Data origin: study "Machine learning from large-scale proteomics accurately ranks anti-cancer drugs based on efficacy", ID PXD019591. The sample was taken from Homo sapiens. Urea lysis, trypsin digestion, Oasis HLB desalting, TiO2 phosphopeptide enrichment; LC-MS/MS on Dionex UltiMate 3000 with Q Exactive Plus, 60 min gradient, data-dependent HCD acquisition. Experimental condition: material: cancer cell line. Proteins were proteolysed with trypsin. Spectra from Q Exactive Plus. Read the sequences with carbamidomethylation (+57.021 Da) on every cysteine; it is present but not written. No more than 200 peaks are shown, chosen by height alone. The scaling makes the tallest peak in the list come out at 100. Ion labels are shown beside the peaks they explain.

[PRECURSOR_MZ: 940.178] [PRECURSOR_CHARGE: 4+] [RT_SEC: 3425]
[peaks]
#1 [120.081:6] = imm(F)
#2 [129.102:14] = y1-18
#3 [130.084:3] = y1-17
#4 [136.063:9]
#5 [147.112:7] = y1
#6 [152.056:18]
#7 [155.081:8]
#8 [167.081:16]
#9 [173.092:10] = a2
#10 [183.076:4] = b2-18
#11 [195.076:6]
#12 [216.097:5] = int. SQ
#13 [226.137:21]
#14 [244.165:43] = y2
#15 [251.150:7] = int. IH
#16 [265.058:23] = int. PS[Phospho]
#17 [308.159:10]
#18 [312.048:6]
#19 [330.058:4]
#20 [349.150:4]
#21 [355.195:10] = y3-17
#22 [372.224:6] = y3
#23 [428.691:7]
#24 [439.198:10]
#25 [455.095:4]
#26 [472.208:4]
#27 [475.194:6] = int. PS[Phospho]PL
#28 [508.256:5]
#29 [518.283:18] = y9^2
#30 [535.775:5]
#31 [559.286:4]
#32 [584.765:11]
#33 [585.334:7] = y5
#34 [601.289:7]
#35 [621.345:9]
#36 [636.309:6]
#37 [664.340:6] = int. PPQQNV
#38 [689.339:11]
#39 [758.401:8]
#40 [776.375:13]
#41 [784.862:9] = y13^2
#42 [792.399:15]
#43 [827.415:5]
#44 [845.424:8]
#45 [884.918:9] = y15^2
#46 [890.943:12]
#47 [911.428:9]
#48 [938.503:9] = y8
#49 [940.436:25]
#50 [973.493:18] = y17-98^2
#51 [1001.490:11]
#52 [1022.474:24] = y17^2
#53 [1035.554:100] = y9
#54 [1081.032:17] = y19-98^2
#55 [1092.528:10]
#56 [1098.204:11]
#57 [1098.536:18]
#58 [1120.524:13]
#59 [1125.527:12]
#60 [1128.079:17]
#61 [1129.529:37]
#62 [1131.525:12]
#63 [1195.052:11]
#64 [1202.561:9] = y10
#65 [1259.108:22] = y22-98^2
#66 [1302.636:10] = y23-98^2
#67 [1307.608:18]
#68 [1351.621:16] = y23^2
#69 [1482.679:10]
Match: EAPS[Phospho]PLMIHSPQMSQFQSLTHQS[Phospho]PPQQNVQPK
How sure: 0.80
Not ruled out: EAPS[Phospho]PLMIHSPQMSQFQSLT[Phospho]HQSPPQQNVQPK (0.05); none of these (0.15)
Positional isomers that this scan does not fully resolve.
Observed mass: 3756.683 Da